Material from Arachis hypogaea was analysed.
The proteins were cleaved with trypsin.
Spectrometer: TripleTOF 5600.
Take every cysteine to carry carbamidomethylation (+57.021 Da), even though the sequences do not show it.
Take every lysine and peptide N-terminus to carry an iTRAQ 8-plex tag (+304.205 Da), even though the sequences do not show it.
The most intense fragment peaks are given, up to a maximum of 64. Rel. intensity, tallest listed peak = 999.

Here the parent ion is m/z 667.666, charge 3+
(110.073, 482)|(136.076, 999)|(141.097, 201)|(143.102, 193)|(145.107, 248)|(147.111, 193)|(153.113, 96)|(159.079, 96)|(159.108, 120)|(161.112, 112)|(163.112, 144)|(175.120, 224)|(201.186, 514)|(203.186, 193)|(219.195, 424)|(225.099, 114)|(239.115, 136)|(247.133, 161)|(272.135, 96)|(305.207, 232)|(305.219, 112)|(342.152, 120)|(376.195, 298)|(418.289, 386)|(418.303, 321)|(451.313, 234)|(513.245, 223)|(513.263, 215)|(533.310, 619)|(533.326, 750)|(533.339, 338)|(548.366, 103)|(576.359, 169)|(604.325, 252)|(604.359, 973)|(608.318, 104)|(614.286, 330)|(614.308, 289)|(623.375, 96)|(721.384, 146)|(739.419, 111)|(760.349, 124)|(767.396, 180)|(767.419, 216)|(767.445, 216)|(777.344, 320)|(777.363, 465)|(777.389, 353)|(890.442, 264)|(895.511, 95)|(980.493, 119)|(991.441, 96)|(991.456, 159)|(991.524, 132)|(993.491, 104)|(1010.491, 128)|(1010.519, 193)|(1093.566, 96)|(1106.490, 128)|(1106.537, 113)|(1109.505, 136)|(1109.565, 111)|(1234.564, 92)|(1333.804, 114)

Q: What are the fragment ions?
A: [(175.120, "y1"), (376.195, "y3"), (513.245, "y4"), (614.308, "y5"), (777.363, "y6"), (890.442, "y7"), (1106.537, "y9"), (1234.564, "y10"), (418.303, "b1"), (533.326, "b2"), (604.359, "b3"), (767.419, "b4"), (1010.519, "b6"), (272.135, "y2-NH3"), (760.349, "y6-NH3"), (993.491, "b6-NH3"), (1093.566, "b7-H2O"), (576.359, "a3"), (225.099, "internal HS"), (239.115, "internal TH"), (110.073, "imm(H)"), (136.076, "imm(Y)")]

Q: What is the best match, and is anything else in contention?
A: IDAYQDTLYTHSNR
Probability correct: 0.99

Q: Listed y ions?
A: y1, y3, y4, y5, y6, y7, y9 and y10.

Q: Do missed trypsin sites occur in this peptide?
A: No missed sites.